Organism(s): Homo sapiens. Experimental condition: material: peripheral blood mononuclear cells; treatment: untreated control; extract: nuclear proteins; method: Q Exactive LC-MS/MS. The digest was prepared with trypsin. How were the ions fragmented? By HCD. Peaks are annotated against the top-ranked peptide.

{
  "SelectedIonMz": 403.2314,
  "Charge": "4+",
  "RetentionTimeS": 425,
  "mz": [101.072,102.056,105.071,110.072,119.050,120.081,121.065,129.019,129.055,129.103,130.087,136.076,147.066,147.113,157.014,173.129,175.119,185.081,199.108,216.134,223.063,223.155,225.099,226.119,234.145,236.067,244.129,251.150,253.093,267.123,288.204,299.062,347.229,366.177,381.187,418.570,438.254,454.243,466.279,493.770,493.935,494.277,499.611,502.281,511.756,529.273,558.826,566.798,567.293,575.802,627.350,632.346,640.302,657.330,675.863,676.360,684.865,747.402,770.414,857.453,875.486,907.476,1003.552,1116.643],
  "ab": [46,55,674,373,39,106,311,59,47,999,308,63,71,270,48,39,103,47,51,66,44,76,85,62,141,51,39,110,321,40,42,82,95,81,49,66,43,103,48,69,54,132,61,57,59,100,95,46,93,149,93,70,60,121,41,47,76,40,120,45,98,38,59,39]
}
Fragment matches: immonium Q = 101.07; immonium H = 110.07; y(1)-H2O = 129.10; y(1)-NH3 = 130.09; y(1) = 147.11; y(2)-H2O = 216.13; y(2) = 234.15; y(3) = 347.23; internal DHL = 366.18; internal KDH = 381.19; y(11)^3+ = 418.57; y(8)^2+ = 438.25; a(4) = 466.28; y(9)-NH3^2+ = 493.77; b(4) = 494.28; y(13)^3+ = 499.61; y(9)^2+ = 502.28; y(10)^2+ = 558.83; y(11)^2+ = 627.35; b(11)^2+ = 632.35; y(12)-H2O^2+ = 675.86; y(12)-NH3^2+ = 676.36; y(12)^2+ = 684.87; y(8) = 875.49; y(9) = 1003.55; y(10) = 1116.64
Sequences that fit:
#1 IKDHLQSGRLDLSK 0.99
Modified residues: none | Elemental formula: C69H120N22O22 | Theoretical neutral mass: 1608.8948 Da | Mass error: +1.1 ppm | Cleavages seen: 9 of 13 | Protein match: ATP-dependent RNA helicase DDX50 (DDX50, Q9BQ39) | Organism: Homo sapiens | Neutral mass: 1608.896 Da